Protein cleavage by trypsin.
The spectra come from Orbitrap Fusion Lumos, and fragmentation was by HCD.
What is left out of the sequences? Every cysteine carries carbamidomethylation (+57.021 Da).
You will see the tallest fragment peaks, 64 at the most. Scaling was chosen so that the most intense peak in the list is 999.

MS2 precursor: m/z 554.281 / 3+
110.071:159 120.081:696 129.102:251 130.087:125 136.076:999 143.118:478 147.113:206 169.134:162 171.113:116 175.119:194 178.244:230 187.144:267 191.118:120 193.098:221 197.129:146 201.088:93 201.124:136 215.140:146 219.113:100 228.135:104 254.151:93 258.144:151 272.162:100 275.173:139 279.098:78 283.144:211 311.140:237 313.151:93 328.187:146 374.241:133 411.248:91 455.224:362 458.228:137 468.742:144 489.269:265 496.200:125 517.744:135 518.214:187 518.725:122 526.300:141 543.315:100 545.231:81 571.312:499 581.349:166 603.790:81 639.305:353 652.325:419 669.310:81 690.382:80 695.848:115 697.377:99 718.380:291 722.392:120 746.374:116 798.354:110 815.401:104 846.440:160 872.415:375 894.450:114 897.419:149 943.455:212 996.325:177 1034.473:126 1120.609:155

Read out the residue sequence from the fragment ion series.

A precursor at m/z 554.281 with charge 3+ means a neutral mass of 1659.821 Da.

With water plus a proton (19.018) as the starting point, the y ladder from the C-terminus reads:
y1 147.113: +128.095 = K
y2 275.173: +128.060 = Q
y3 374.241: +99.068 = V
y4 489.269: +115.028 = D
y6 815.401: +326.132 = possibly Y + Y
y7 872.415: +57.014 = G
y8 943.455: +71.040 = A
End of the y ladder to MH+: 717.37 = residues not identified by this step

We read the b series from the N-terminus, starting from a proton (1.007):
b(n) 458.228: +457.221 = residues not identified by this step
b(n) 571.312: +113.084 = L/I
b(n) 718.380: +147.068 = F
b(n) 846.440: +128.060 = possibly Q, or A + G (order not shown)

Partial sequence: <gap 457.221>LFAG<gap 326.132>DVQK. Mass does not tell L from I, so L stands for either.

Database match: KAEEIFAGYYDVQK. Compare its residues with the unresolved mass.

- KAEE: calculated 457.217, observed 457.221
- YY: calculated 326.127, observed 326.132
The whole peptide comes to 1659.814 Da, against 1659.821 measured.

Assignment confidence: almost certain, 99%
Ions assigned: 120.081 [imm(F)], 129.102 [y(1)-H2O], 130.087 [y(1)-NH3], 136.076 [imm(Y)], 147.113 [y(1)], 191.118 [internal-FA-CO], 201.088 [internal-AE], 219.113 [internal-FA], 228.135 [internal-VQ], 258.144 [y(2)-NH3], 275.173 [y(2)], 279.098 [internal-YD], 374.241 [y(3)], 458.228 [b(4)], 489.269 [y(4)], 543.315 [a(5)], 571.312 [b(5)], 690.382 [a(6)], 718.380 [b(6)], 815.401 [y(6)], 846.440 [b(8)], 872.415 [y(7)], 943.455 [y(8)]